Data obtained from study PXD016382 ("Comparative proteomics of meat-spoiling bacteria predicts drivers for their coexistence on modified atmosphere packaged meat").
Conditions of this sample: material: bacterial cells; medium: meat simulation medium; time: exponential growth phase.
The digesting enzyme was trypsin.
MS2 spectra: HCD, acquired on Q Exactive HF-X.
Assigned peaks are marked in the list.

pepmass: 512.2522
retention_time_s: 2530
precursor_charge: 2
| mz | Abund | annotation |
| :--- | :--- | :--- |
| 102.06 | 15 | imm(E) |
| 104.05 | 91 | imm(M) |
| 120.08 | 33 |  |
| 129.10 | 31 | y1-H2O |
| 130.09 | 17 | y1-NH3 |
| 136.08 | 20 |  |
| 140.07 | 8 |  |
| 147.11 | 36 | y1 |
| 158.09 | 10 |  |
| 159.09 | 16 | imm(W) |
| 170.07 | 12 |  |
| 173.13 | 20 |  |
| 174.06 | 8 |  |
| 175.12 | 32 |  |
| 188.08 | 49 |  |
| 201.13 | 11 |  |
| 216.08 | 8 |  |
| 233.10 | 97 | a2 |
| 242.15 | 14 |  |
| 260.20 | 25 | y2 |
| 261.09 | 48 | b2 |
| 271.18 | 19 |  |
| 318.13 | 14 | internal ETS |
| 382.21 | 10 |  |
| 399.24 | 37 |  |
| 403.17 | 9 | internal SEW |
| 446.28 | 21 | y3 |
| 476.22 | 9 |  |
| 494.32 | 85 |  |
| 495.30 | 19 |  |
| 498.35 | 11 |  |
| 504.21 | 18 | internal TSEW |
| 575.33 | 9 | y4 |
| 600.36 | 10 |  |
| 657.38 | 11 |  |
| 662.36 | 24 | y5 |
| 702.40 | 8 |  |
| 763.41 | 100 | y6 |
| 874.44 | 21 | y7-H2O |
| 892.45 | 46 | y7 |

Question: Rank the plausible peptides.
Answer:
* METSEWIK 0.99

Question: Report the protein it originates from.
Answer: Phage protein (RAK27_16605, A0AAW9K6C5, Carnobacterium maltaromaticum), residues 1 to 8.